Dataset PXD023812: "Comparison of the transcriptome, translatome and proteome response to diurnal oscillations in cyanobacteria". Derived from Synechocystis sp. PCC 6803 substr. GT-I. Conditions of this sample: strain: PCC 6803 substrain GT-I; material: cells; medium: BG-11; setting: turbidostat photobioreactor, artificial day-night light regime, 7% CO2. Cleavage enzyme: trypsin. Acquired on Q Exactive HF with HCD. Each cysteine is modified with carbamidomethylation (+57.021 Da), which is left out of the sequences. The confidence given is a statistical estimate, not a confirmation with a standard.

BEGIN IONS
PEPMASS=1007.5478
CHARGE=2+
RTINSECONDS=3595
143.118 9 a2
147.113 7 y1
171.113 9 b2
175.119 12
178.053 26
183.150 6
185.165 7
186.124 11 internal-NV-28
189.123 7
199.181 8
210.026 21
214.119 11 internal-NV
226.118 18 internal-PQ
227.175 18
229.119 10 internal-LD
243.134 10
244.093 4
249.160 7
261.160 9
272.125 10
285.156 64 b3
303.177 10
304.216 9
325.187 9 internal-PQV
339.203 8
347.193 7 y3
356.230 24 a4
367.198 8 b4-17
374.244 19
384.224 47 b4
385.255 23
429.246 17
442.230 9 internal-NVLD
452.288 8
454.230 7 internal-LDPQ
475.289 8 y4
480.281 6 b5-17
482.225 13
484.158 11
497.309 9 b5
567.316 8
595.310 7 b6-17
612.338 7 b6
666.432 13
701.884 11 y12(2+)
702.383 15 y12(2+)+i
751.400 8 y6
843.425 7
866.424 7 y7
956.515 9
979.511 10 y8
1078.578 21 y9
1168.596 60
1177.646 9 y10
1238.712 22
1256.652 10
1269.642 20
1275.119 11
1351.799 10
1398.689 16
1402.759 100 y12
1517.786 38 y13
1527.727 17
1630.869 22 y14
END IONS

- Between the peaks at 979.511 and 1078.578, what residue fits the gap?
  The distance between the peaks is 99.067, which fits the residue mass of valine (V), 99.068.

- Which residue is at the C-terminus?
  Lysine (K).

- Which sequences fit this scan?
  GLNVLDPQVVLDEFKAEK [very high]